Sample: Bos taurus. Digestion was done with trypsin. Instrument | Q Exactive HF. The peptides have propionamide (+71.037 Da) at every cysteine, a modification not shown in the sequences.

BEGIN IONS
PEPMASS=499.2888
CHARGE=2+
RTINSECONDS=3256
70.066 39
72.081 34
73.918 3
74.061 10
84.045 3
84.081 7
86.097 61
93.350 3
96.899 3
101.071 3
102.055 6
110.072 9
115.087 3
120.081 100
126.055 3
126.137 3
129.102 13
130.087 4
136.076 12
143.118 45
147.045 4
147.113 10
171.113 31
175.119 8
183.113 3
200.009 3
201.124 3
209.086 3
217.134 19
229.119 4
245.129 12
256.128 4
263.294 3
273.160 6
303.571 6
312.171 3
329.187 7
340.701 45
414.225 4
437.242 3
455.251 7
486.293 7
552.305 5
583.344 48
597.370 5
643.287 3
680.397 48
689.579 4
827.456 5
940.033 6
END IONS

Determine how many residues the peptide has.
Number of residues: 9.

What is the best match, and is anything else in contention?
GIFPPPLEK [firm, 99%]

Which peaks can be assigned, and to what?
imm. P = 70.066 | imm. E-H2O = 84.045 | imm. K-NH3 = 84.081 | imm. L/I = 86.097 | imm. E = 102.055 | imm. F = 120.081 | y1-H2O = 129.102 | y1-NH3 = 130.087 | a2 = 143.118 | y1 = 147.113 | b2 = 171.113 | internal FP-CO = 217.134 | internal FP = 245.129 | y6++ = 340.701 | internal PPLE = 437.242 | y4 = 486.293 | y5 = 583.344 | y6 = 680.397

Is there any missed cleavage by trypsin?
None.

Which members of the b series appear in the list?
b2.

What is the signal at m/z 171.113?
You are looking at b2 at m/z 171.113, which corresponds to the first 2 residues (GI), charge 1+.

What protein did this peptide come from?
Flavin-containing monooxygenase 3 (FMO3, Q8HYJ9), residues 355 to 363.